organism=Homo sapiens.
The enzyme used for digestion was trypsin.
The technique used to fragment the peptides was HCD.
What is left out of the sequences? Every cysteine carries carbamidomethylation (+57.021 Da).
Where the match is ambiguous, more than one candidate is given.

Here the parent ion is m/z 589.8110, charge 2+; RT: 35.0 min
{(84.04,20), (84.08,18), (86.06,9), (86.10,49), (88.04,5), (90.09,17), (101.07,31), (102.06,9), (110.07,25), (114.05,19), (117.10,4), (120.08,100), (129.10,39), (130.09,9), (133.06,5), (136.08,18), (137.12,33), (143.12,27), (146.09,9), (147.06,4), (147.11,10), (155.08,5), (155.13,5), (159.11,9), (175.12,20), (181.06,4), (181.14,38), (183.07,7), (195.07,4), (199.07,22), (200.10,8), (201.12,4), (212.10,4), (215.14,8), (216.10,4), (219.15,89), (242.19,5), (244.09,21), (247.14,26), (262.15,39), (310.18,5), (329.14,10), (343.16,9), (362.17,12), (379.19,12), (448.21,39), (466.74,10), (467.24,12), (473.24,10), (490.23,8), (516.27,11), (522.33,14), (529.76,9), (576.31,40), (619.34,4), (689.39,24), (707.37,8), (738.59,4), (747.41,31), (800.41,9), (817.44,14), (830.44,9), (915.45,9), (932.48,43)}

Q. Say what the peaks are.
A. y1+ +R = 175.12, y2+ +S = 262.15, y4+ +GE = 448.21, y5+ +K = 576.31, y6+ +L = 689.39, y7+ +Q = 817.44, y8+ +N[+0.9840] = 932.48, y8++ = 466.74, y9++ +V = 516.27, b2+ +FV = 247.14, b3+ +N[+0.9840] = 362.17, b4+ +Q = 490.23, y7-NH3+ = 800.41, y8-NH3+ = 915.45, a2+ = 219.15, internal N[+0.9840]Q-CO = 216.10, internal LK = 242.19, internal N[+0.9840]Q = 244.09, internal VN[+0.9840]Q = 343.16, immonium E-H2O = 84.04, immonium K-NH3 = 84.08, immonium L/I = 86.10, immonium Q = 101.07, immonium E = 102.06, immonium F = 120.08, y8++ 13C = 467.24

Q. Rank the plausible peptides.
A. FVN[+0.9840]QLKGESR
Conf.: high, 99%

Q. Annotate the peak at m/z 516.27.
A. The m/z 516.27 peak is y9++, meaning the last 9 residues (VNQLKGESR), charge 2+.

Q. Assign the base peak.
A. The annotation at m/z 120.08 is immonium F, which stands for the immonium ion of phenylalanine.